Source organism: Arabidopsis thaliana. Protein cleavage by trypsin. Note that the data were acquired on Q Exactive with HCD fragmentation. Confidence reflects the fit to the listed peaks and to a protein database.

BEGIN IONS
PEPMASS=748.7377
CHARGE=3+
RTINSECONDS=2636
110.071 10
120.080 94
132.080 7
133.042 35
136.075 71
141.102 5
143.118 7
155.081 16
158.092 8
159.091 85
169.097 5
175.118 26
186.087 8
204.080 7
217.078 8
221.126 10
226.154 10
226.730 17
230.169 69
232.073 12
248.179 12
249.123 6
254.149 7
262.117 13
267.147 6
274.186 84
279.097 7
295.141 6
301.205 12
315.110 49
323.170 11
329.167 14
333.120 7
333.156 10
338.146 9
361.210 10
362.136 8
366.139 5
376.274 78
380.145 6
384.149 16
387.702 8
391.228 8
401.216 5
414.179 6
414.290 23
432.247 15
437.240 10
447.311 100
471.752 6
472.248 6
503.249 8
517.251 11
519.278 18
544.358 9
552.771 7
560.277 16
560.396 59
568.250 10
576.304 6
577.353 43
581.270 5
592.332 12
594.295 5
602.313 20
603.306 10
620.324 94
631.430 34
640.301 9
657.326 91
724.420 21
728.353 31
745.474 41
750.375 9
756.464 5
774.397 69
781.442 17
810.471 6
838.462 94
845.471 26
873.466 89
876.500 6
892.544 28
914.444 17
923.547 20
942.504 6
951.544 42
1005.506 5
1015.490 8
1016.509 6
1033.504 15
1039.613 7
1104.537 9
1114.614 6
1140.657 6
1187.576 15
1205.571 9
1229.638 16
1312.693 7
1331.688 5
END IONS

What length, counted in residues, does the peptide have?
The peptide has 17 residues.

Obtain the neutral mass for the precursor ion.
Using (m/z − 1.00728) × 3, the mass is 2243.191 Da.

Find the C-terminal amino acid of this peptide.
K (lysine).

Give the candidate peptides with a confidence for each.
[TMT6plex]-MASTPGVC[Carbamidomethyl]ATFFNALAK[TMT6plex] (90%)

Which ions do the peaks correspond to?
y1: 376.27
y2: 447.31
y3: 560.40
y4: 631.43
y5: 745.47
y6: 892.54
y7: 1039.61
y8: 1140.66
y16²⁺: 942.50
b1: 361.21
b2: 432.25
b3: 519.28
b4: 620.32
b6: 774.40
b7: 873.47
b8: 1033.50
b9: 1104.54
b10: 1205.57
b4-H2O: 602.31
b8-H2O: 1015.49
b10-H2O: 1187.58
a4: 592.33
a7: 845.47
a8: 1005.51
int PGV: 254.15
int C[Carbamidomethyl]AT-H2O: 315.11
int C[Carbamidomethyl]AT: 333.12
int FNA: 333.16
int PGVC[Carbamidomethyl]: 414.18
immonium F: 120.08
immonium C(cam): 133.04
cleaved tag: 230.17
b4-H2O iso1: 603.31
b8-H2O iso1: 1016.51